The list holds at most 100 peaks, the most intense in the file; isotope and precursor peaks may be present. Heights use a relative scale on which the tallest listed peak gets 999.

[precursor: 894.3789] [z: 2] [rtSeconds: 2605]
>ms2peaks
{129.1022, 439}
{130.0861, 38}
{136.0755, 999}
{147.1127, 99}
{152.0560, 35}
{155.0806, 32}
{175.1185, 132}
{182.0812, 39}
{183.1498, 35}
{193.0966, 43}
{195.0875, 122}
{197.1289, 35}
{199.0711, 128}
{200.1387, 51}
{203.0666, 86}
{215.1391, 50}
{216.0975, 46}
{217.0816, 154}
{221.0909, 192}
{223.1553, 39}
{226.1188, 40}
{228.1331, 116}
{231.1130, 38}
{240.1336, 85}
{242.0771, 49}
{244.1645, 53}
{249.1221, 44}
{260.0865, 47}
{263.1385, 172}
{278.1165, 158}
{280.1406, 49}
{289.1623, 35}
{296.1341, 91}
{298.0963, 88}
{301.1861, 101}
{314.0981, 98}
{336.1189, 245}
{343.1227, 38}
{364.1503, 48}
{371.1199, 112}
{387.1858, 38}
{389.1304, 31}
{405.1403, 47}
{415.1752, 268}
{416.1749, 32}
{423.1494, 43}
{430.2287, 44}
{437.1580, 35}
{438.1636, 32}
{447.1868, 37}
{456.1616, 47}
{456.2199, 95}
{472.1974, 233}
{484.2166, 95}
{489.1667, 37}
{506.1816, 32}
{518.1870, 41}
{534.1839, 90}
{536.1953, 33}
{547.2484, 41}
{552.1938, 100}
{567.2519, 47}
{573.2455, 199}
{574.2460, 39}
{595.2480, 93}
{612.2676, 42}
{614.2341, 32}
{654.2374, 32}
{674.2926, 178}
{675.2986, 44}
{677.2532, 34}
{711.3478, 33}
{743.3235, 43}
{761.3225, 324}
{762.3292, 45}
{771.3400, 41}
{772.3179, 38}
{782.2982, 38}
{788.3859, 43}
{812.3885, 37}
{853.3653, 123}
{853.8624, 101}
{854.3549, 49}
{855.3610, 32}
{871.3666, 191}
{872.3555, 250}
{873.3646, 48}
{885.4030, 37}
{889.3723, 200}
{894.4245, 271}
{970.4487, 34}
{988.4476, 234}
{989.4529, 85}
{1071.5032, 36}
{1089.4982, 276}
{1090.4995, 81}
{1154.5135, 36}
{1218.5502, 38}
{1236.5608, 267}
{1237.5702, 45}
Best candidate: YGDSEFTVQSTTGHC(cam)V
Certainty: 99%
PTMs: carbamidomethylation on C15 | Chemical formula: C75H110N20O29S | Calculated monoisotopic mass: 1786.7468 Da | Precursor mass error: -2.0 ppm | Bonds covered: 13 of 15 | Protein match: Heterogeneous nuclear ribonucleoprotein F (HNRNPF, P52597)
Peaks accounted for: Y immonium 136.08, y7 761.32, y10 1089.50, y3 415.18, y11 1236.56, y8-17 872.36, b3 336.12, y9 988.45, y4 472.20, y8 889.37, y5 573.25, b2 221.09, y8-18 871.37, y6 674.29, y2 278.12, SE internal 217.08, SE-18 internal 199.07, GH internal 195.09, VQ internal 228.13, b5 552.19, TGH internal 296.13, b5-18 534.18, HC(cam) internal 298.10, DS internal 203.07, y9 iso1 989.45, y10 iso1 1090.50, VQ-28 internal 200.14, GDS-18 internal 242.08, y8-17 iso1 873.36, SEF internal 364.15, GDS internal 260.09, b4-18 405.14, TGHC(cam) internal 456.16, QS internal 216.10, y11 iso1 1237.57, y7 iso1 762.33, FT internal 249.12, y6 iso1 675.30, a2 193.10, b4 423.15, y5 iso1 574.25, b7-18 782.30, FT-18 internal 231.11, y11-18 1218.55, y9-18 970.45, y3 iso1 416.17, GDSE internal 389.13

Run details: Sample organism: Homo sapiens. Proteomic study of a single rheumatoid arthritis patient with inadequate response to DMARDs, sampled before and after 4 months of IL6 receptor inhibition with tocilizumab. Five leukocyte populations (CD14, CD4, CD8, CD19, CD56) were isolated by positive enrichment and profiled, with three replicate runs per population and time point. The sample: clinical group: rheumatoid arthritis; material: CD14+ monocytes; treatment: tocilizumab; time: 4 months; method: LC-MS/MS Q Exactive. Acquired with HCD fragmentation.